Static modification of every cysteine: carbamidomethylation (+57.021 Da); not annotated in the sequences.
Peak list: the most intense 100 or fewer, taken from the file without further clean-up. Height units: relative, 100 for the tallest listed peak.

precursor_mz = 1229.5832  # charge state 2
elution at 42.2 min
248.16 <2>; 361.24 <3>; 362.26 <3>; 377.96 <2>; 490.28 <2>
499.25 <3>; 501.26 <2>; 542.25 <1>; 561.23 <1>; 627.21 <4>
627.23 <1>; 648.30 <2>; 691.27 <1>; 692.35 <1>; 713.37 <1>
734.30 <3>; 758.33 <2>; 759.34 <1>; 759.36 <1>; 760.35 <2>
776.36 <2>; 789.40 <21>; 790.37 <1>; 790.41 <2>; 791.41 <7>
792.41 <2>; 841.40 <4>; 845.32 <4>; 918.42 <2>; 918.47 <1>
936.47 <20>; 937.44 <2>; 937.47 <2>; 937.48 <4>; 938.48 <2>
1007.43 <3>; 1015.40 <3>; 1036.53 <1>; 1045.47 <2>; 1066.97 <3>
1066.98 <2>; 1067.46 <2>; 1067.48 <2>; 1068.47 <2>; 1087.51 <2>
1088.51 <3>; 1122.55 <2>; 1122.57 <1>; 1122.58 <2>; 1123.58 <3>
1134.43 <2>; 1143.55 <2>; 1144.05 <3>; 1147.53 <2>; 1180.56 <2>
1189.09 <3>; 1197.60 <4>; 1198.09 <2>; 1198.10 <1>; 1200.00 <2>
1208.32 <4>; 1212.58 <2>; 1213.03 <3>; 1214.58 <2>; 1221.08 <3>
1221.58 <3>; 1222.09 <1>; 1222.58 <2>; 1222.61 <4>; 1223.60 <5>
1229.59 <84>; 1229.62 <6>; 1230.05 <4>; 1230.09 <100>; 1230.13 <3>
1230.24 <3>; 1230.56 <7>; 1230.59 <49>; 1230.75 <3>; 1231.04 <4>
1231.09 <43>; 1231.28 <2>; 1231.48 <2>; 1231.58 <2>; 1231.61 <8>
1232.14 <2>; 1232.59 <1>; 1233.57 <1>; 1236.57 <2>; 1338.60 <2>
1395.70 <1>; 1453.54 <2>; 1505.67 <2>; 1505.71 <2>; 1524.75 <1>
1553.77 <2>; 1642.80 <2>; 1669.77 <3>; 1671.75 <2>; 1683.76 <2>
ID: ATITNM[+15.9949]GAETGATTSVFPSDEITK
Certainty: 99%
Elemental formula: C103H168N26O41S
Theoretical neutral mass: 2457.1581 Da
Mass error: -2.5 ppm
Matched intensity: 49%
Backbone bonds with an ion: 13 of 23
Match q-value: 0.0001
Precursor neutral mass: 2457.152 Da
Order not shown by the fragments: A1-T2, I3-N5, G7-A8, T10-G11, A12-T13, S15-V16, S19-D20, E21-I22, T23-K24
Peaks accounted for: 248.16 (y2), 490.28 (y4), 692.35 (y6), 789.40 (y7), 936.47 (y8), 1122.57 (y10), 1223.60 (y11), 1395.70 (y13), 1553.77 (y15), 1143.55 (y22(2+)), 501.26 (b5), 648.30 (b6), 776.36 (b8), 1669.77 (b17), 918.47 (y8-H2O), 1045.47 (b11-H2O), 1505.67 (b16-NH3), 1221.08 (precursor-NH3(2+)), 1229.59 (precursor(2+)), 542.25 (internal PSDEI), 937.47 (y8 iso1), 938.48 (y8 iso2), 1144.05 (y22(2+) iso1), 1221.58 (precursor-NH3(2+) iso1), 1222.09 (precursor-NH3(2+) iso2), 1230.09 (precursor(2+) iso1)

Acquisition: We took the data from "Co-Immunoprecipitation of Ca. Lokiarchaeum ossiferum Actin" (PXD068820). The material is from Candidatus Lokiarchaeum ossiferum. Mild formaldehyde crosslinking, detergent lysis, anti-Lokiactin or IgG magnetic-bead IP; on-bead LysC/trypsin digestion, C18 StageTips; nanoLC (Aurora C18, 60 min gradient) on timsTOF HT in DDA-PASEF mode; FragPipe label-free quantification. Recorded for this sample: material: formaldehyde-crosslinked cell lysate; treatment: anti-Lokiactin antibody pull-down; extract: immunoprecipitation, on-bead digest. Proteolytic enzyme: trypsin. The instrument was timsTOF HT.